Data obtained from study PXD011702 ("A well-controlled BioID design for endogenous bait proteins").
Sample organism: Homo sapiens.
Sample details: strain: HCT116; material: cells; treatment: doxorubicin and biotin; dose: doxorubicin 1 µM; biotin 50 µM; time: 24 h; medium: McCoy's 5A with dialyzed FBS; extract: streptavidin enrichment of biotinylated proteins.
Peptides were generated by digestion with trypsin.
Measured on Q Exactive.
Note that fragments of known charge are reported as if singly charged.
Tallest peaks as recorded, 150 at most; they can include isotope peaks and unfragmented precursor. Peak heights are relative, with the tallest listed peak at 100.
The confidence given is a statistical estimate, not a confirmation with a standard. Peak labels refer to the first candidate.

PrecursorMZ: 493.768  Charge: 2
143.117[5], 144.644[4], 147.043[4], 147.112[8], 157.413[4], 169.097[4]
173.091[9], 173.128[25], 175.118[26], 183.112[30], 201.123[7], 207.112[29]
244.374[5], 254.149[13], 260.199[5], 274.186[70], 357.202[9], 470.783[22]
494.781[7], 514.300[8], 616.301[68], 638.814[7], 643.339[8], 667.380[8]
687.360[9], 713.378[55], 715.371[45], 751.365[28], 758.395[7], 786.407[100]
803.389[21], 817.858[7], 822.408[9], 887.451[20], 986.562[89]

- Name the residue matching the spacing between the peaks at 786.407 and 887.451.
  Here the gap is 101.044, a match for threonine (T) with its residue mass of 101.048.

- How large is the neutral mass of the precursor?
  It comes to 985.521 Da, via (m/z − 1.00728) × 2.

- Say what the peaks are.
  y(1) 175.118, y(5) 616.301, y(7) 786.407, y(8) 887.451, b(2) 201.123, b(2)-H2O 183.112, b(3)-H2O 254.149, a(2) 173.128, int TA 173.091

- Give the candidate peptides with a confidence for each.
  VTAVSEQPR (prob. 99%)